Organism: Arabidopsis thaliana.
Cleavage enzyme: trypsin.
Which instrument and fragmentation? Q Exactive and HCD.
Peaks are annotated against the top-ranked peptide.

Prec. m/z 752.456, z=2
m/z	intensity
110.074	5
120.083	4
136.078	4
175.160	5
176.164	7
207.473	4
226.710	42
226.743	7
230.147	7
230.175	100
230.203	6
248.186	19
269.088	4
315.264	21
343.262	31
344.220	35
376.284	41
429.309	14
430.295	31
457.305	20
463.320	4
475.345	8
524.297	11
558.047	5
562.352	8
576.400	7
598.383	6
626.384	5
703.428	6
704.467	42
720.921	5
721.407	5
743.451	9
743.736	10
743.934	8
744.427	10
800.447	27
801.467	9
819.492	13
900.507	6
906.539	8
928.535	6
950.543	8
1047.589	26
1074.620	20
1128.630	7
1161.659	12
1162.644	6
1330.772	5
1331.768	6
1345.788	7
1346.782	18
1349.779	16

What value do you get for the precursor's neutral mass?
1502.897 Da, the result of (m/z minus 1.00728) times 2.

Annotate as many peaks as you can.
376.284 → y1
475.345 → y2
576.400 → y3
704.467 → y5
819.492 → y6
906.539 → y7
1074.620 → y9
1161.659 → y10
343.262 → b1
430.295 → b2
598.383 → b4
800.447 → b6
928.535 → b8
1128.630 → b10
344.220 → y5-NH3++
801.467 → y6-H2O
315.264 → a1
900.507 → a8
743.451 → precursor-H2O++
743.934 → precursor-NH3++
230.175 → whole tag
744.427 → precursor-NH3++ iso1
1162.644 → y10 iso1

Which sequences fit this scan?
(tmt)-LSPASN(deam)GATVK(tmt)
Certainty: confident, 99%
Runners-up: none

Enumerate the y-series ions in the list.
y1, y2, y3, y5, y6, y7, y9 and y10.

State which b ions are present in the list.
b1, b2, b4, b6, b8 and b10.

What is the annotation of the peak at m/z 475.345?
Ion: y2. m/z: 475.345. Corresponds to the last 2 residues (VK), charge 1+.

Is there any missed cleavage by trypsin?
Zero.